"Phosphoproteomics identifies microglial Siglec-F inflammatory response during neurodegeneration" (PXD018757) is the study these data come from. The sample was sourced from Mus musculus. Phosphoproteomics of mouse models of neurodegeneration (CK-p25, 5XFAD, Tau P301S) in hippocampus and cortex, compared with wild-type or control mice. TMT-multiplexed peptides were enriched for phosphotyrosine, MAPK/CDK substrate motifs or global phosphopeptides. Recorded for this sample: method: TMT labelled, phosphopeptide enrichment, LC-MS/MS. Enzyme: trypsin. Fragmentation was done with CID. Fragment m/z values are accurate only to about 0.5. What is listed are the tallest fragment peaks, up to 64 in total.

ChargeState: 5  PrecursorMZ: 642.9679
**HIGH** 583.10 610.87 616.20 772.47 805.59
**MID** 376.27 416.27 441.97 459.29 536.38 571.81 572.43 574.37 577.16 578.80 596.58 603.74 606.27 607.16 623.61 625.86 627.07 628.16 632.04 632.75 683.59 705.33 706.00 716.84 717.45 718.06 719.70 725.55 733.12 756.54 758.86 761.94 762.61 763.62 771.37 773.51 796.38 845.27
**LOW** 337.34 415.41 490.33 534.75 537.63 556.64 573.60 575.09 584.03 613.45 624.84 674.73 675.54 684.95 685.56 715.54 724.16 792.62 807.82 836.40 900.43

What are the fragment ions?
y(4) (459.29), y(5) (572.43), y(6) (685.56), y(7) (772.47), y(8) (900.43), y(12)(2+) (683.59), y(13)(2+) (733.12), y(14)(3+) (534.75), y(15)(2+) (845.27), b(6)(2+) (596.58), b(7)(2+) (632.04), b(9)(2+) (761.94), b(10)(2+) (805.59), b(12)(3+) (616.20), b(16)(3+) (771.37), y(13)-H2O(2+) (724.16), a(2) (416.27), y(5) M+1 (573.60), y(7) M+1 (773.51)

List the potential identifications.
- [TMT6plex]-ITK[TMT6plex]FENAFLSHVISQHQSLLGNIR (99%)

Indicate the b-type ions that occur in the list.
b6, b7, b9, b10, b12 and b16.